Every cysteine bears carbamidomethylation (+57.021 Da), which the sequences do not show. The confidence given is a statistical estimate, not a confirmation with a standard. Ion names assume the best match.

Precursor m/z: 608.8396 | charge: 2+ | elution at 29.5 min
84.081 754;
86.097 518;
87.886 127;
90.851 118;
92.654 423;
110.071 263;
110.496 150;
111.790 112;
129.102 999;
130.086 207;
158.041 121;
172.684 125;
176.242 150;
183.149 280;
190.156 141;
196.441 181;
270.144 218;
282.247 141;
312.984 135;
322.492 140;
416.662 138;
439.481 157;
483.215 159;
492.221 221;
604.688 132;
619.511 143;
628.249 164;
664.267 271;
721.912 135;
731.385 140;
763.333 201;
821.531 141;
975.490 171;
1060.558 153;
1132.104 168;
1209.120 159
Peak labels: 492.221 (y(5)); 664.267 (y(7) +GD); 763.333 (y(8) +V); 975.490 (y(10) +VI); 129.102 (y(1)-18); 130.086 (y(1)-17); 84.081 (K-17 immonium); 86.097 (L/I immonium)
Candidates:
- KLVIVGDGACGK (prob. 90%)
Chemical formula: C52H93N15O16S; Calculated mass: 1215.6645 Da; Mass error: +0.1 ppm; Explained intensity: 42%; Cleavages seen: 4 of 11

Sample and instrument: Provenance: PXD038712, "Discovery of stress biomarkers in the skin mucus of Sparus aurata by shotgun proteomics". Sample origin: Sparus aurata. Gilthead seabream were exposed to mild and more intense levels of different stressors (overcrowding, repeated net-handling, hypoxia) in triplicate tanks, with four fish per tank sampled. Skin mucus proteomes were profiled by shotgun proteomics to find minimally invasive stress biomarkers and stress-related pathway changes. Recorded for this sample: material: skin mucus; treatment: hypoxia. Proteins were cut into peptides with trypsin. Analysis was carried out on Q Exactive.